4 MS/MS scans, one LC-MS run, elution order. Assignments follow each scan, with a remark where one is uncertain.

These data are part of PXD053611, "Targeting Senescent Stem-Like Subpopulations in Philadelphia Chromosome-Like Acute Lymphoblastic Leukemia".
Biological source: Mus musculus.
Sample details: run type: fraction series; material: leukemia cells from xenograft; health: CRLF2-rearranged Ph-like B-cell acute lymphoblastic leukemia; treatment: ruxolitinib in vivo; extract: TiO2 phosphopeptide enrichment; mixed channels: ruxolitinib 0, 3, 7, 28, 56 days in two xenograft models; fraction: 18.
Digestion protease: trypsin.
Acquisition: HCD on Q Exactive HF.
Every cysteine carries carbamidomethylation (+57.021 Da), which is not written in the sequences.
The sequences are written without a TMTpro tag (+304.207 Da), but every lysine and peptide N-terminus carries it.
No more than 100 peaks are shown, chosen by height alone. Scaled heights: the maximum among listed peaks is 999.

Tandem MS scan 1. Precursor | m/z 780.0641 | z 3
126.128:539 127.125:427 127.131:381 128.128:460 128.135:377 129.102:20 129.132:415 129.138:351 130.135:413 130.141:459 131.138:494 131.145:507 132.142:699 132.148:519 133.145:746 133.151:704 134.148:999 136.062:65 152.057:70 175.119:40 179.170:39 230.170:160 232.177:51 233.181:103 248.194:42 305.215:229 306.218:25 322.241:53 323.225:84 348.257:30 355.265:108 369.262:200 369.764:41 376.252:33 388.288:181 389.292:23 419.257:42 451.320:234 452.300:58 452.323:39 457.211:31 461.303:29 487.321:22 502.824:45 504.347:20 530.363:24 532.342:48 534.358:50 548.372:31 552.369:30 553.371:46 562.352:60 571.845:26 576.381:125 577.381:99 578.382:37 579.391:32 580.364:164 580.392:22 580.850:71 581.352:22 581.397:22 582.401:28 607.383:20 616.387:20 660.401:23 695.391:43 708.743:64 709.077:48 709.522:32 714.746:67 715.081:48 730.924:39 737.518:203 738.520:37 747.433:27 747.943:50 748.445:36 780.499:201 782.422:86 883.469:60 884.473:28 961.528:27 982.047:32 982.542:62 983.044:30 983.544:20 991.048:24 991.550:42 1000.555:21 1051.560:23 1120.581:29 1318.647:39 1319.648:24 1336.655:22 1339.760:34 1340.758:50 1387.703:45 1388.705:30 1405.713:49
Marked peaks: {"451.320": "y1 +K", "580.364": "y2 +E", "695.391": "y3 +D", "782.422": "y4 +S", "883.469": "y5 +T", "982.542": "y6 +V", "737.518": "b1 +K", "369.262": "b1^2", "562.352": "y2-H2O", "1051.560": "y7-H3PO4", "452.300": "b3-H3PO4^2", "502.824": "b4-H3PO4^2", "709.522": "a1", "305.215": "cleaved tag", "126.128": "reporter", "127.125": "reporter", "127.131": "reporter", "128.128": "reporter", "128.135": "reporter", "129.132": "reporter", "129.138": "reporter", "130.135": "reporter", "130.141": "reporter", "131.138": "reporter", "131.145": "reporter", "132.142": "reporter", "132.148": "reporter", "133.145": "reporter", "133.151": "reporter", "134.148": "reporter", "306.218": "cleaved tag isotope", "369.764": "b1^2 isotope", "452.323": "y1 isotope", "738.520": "b1 isotope", "884.473": "y5 isotope", "983.544": "y6 isotope"}
Assignment: KPS[Phospho]TSS[Phospho]VTSDEK
Probability: 65%
Alternative assignments: KPST[Phospho]SS[Phospho]VTSDEK, 30%
Too few site-determining ions to place the modification firmly.
Source protein: GRB2-associated-binding protein 2 (Gab2, Q9Z1S8)

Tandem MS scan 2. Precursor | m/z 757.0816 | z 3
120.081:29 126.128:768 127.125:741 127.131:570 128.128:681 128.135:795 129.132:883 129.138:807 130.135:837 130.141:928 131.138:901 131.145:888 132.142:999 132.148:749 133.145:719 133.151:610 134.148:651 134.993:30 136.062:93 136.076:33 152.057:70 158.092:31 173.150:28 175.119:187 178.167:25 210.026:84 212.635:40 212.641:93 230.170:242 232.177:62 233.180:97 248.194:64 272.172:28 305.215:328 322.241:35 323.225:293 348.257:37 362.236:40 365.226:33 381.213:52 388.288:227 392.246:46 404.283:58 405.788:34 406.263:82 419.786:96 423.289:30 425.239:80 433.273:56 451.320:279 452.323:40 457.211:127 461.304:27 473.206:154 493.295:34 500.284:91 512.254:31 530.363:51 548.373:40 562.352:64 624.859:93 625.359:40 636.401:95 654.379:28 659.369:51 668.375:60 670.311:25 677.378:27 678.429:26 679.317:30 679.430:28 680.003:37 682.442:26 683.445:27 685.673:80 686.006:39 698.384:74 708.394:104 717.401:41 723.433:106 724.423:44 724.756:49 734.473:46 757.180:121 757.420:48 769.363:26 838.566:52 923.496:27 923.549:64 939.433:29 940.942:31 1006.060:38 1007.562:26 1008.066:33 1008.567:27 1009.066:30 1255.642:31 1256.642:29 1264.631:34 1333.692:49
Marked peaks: {"451.320": "y1 +K", "636.401": "y3 +GQ", "723.433": "y4 +S", "923.549": "y6 +SL", "406.263": "b1 +T", "838.566": "b2 +K", "419.786": "b2^2", "562.352": "y2-NH3", "1333.692": "y10-H3PO4", "624.859": "b6-H3PO4^2", "668.375": "b7-H3PO4^2", "724.423": "precursor-H3PO4^3", "305.215": "cleaved tag", "126.128": "reporter", "127.125": "reporter", "127.131": "reporter", "128.128": "reporter", "128.135": "reporter", "129.132": "reporter", "129.138": "reporter", "130.135": "reporter", "130.141": "reporter", "131.138": "reporter", "131.145": "reporter", "132.142": "reporter", "132.148": "reporter", "133.145": "reporter", "133.151": "reporter", "134.148": "reporter", "452.323": "y1 isotope", "625.359": "b6-H3PO4^2 isotope", "724.756": "precursor-H3PO4^3 isotope"}
Assignment: TKPS[Phospho]EDSLSGQK
Probability: 99%
Alternative assignments: nothing close
Share of listed intensity explained: 78% | Backbone bonds with an ion: 6 of 11 | Source protein: FMR1 autosomal homolog 2 (Fxr2, A0A991EKZ2) | Stretches of unproven order: P3-D6, S7-L8, G10-Q11

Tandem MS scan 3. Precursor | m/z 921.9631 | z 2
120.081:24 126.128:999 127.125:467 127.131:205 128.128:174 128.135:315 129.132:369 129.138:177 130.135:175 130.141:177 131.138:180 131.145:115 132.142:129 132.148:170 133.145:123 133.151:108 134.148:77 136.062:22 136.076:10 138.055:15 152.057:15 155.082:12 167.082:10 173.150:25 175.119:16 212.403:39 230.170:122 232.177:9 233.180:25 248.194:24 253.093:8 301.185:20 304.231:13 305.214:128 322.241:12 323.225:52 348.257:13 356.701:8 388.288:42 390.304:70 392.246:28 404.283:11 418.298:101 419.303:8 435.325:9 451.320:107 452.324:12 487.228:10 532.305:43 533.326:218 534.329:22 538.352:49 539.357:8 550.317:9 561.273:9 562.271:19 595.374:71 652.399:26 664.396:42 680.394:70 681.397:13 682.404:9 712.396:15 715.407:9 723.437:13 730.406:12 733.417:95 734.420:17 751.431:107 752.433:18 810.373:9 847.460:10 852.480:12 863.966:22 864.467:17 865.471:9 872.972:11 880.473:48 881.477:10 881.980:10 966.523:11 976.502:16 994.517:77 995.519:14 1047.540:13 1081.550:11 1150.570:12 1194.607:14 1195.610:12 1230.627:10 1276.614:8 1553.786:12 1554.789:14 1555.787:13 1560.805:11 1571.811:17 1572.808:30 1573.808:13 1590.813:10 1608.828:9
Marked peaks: {"451.320": "y1 +K", "538.352": "y2 +S", "595.374": "y3 +G", "418.298": "b1 +L", "533.326": "b2 +D", "680.394": "b3 +F", "751.431": "b4 +A", "880.473": "b5 +E", "994.517": "b6 +N", "1081.550": "b7 +S", "664.396": "y4-H3PO4", "733.417": "b4-H2O", "976.502": "b6-H2O", "1150.570": "b8-H3PO4", "390.304": "a1", "652.399": "a3", "723.437": "a4", "852.480": "a5", "966.523": "a6", "872.972": "precursor-H3PO4^2", "120.081": "Imm-F", "305.214": "cleaved tag", "126.128": "reporter", "127.125": "reporter", "127.131": "reporter", "128.128": "reporter", "128.135": "reporter", "129.132": "reporter", "129.138": "reporter", "130.135": "reporter", "130.141": "reporter", "131.138": "reporter", "131.145": "reporter", "132.142": "reporter", "132.148": "reporter", "133.145": "reporter", "133.151": "reporter", "134.148": "reporter", "419.303": "b1 isotope", "452.324": "y1 isotope", "534.329": "b2 isotope", "539.357": "y2 isotope", "681.397": "b3 isotope", "682.404": "b3 2nd isotope", "734.420": "b4-H2O isotope", "752.433": "b4 isotope", "881.477": "b5 isotope", "995.519": "b6 isotope"}
Assignment: LDFAENSS[Phospho]GSK
Probability: 99%
Alternative assignments: nothing close
Share of listed intensity explained: 85% | Backbone bonds with an ion: 10 of 10 | Source protein: Proliferation marker protein Ki-67 (Mki67, E9PVX6) | Stretches of unproven order: none

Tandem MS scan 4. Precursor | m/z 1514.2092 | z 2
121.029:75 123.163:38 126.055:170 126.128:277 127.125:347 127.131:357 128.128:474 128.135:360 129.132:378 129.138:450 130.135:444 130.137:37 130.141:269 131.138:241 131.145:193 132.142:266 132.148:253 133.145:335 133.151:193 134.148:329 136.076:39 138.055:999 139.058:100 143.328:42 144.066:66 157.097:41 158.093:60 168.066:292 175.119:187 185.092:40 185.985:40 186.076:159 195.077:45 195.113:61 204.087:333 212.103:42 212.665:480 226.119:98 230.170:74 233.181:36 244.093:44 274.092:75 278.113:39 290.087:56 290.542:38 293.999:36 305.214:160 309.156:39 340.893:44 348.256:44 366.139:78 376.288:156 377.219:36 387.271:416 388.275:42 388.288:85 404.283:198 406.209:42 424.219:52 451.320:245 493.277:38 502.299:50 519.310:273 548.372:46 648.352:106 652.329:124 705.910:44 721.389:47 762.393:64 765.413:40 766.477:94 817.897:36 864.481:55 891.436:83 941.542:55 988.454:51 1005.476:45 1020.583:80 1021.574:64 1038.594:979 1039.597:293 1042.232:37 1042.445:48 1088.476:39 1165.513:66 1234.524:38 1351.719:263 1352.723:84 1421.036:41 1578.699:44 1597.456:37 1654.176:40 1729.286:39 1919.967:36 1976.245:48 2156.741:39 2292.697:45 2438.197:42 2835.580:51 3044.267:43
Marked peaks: {"175.119": "y1 +R", "387.271": "y3 +LV", "502.299": "y4 +D", "941.542": "y8", "1038.594": "y9 +P", "1351.719": "y12 +PSE", "404.283": "b1 +V", "519.310": "b2 +D", "648.352": "b3 +E", "762.393": "b4 +N", "891.436": "b5 +E", "1005.476": "b6 +N", "1165.513": "b7 +C", "158.093": "y1-NH3", "1020.583": "y9-H2O", "988.454": "b6-NH3", "1234.524": "b8-H2O", "1578.699": "b12-H3PO4", "376.288": "a1", "424.219": "internal PPQT", "652.329": "internal PPQTLD", "305.214": "cleaved tag", "126.128": "reporter", "127.125": "reporter", "127.131": "reporter", "128.128": "reporter", "128.135": "reporter", "129.132": "reporter", "129.138": "reporter", "130.135": "reporter", "130.137": "reporter", "130.141": "reporter", "131.138": "reporter", "131.145": "reporter", "132.142": "reporter", "132.148": "reporter", "133.145": "reporter", "133.151": "reporter", "134.148": "reporter", "388.275": "y3 isotope", "1039.597": "y9 isotope", "1352.723": "y12 isotope"}
Assignment: VDENENCSSLGS[Phospho]PSEPPQTLDLVR
Probability: 70%
Alternative assignments: VDENENCS[Phospho]SLGSPSEPPQTLDLVR, 15%; VDENENCSS[Phospho]LGSPSEPPQTLDLVR, 10%
Too few site-determining ions to place the modification firmly.
Source protein: Regulation of nuclear pre-mRNA domain-containing protein 1A (Rprd1a, Q8VDS4)